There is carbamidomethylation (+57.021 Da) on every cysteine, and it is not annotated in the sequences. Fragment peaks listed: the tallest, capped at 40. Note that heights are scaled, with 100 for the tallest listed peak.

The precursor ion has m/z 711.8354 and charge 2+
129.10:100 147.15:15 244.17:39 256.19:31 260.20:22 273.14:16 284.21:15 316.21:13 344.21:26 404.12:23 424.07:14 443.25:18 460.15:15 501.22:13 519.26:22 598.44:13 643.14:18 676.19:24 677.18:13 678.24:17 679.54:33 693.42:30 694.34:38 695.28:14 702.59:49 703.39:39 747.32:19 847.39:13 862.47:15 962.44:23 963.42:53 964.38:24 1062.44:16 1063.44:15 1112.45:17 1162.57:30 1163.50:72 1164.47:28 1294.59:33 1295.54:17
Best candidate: KMTVTDQ(deam)VN(deam)CPK
Posterior probability: 95%
Modifications: deamidation on Q7 and deamidation on N9
Calculated monoisotopic mass: 1421.6531 Da
Backbone bonds with an ion: 10 of 11
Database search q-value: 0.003
Organism: Homo sapiens
Neutral mass: 1421.656 Da
Order not fixed by the main ion series: Q7-V8
Fragment ions:
147.15 y1
244.17 y2
404.12 y3
519.26 y4
747.32 y6
862.47 y7
963.42 y8
1062.44 y9
1163.50 y10
1294.59 y11
260.20 b2
460.15 b4
129.10 y1-H2O
501.22 y4-H2O
344.21 b3-NH3
443.25 b4-NH3
1162.57 b10-NH3
702.59 precursor-H2O 2+
964.38 y8 13C
1164.47 y10 13C
1295.54 y11 13C

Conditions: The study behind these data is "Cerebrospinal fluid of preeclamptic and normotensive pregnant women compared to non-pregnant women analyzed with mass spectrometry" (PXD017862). organism=Homo sapiens. Sample conditions: material: cerebrospinal fluid; clinical group: non-pregnant. The proteins underwent trypsin digestion. Peptides were fragmented with HCD and the spectra were recorded on Orbitrap Fusion Lumos. Fragment tolerance: 0.5 m/z.